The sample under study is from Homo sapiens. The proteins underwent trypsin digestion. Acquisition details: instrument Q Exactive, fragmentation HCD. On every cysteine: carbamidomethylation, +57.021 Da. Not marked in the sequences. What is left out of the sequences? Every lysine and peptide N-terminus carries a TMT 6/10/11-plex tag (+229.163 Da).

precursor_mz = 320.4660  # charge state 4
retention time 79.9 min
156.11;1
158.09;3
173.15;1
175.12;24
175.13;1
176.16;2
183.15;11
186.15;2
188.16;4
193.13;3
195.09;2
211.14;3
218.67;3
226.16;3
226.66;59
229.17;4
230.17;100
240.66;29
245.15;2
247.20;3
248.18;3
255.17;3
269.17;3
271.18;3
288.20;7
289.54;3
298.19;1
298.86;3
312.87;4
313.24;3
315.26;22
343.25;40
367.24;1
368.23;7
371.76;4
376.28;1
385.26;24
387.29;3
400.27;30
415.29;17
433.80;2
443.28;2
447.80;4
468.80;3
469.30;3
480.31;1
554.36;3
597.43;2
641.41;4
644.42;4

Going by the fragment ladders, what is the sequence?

The neutral mass calculated from the precursor m/z 320.4660 and charge 4+ is 1277.835 Da.

The y ladder begins at 19.018 (water plus a proton) and is read from the C-terminus:
y1 175.12: +156.10 = R
y2 288.20: +113.08 = L/I
y3 385.26: +97.06 = P
Step from the last y ion to MH+: 893.58 = a stretch of undetermined residues

b-ion series, N-terminus onward, starting at 1.007 (a proton):
b1 343.25: +342.24 = L/I with the terminal +229.16
b2 480.31: +137.06 = H

Between the cleavages of b 480.31 and y 385.26, by the precursor mass: 414.28 = a gap that fits G + K(+229.16) (order open)

Reading, N- to C-terminus: LH{414.28}PLR (unresolved stretches are given as masses). I and L are not distinguished.

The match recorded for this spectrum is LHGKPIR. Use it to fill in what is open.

The gap of 414.28 is GK[TMT6plex], calculated 414.279.
Calculated mass 1277.834 Da; observed 1277.835 Da.

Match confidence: 99%
Ion assignments: 230.17 = cleaved tag, 343.25 = b1, 400.27 = y5²⁺, 240.66 = b2²⁺, 175.12 = y1, 385.26 = y3, 315.26 = a1, 415.29 = internal GK, 183.15 = internal PI-CO, 368.23 = y3-NH3, 288.20 = y2, 312.87 = y6³⁺, 371.76 = y4²⁺, 447.80 = b4²⁺, 269.17 = b3²⁺, 158.09 = y1-NH3, 211.14 = internal PI, 469.30 = y6²⁺ 13C, 193.13 = y3²⁺, 387.29 = internal GK-CO, 468.80 = y6²⁺, 271.18 = y2-NH3, 195.09 = internal HG, 480.31 = b2, 367.24 = y3-H2O